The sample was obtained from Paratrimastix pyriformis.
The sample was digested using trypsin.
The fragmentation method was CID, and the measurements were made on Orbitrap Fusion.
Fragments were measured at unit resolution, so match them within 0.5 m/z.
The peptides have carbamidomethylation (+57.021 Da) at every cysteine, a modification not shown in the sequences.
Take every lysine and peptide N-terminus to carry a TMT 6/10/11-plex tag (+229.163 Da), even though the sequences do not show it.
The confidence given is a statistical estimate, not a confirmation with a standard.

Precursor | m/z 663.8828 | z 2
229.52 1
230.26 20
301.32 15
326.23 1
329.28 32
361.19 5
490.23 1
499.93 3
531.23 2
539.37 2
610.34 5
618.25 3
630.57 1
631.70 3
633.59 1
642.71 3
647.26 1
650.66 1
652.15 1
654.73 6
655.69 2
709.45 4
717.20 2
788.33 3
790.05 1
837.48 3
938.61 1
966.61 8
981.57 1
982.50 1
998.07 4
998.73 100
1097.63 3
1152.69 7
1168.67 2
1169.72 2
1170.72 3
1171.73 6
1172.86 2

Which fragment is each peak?
- y3 +GER, 361.19
- y4 +E, 490.23
- y5 +Q, 618.25
- y7 +AV, 788.33
- y9 +PL, 998.73
- y9²⁺, 499.93
- b1 +V, 329.28
- b3 +PL, 539.37
- b4 +A, 610.34
- b5 +V, 709.45
- b6 +Q, 837.48
- b7 +E, 966.61
- b9 +GE, 1152.69
- a1, 301.32

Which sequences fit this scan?
VPLAVQEGER (confident, 99%)

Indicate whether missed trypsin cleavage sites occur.
Count: 0.

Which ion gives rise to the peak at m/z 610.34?
Ion b4 is the peak at m/z 610.34: the first 4 residues (VPLA), charge 1+.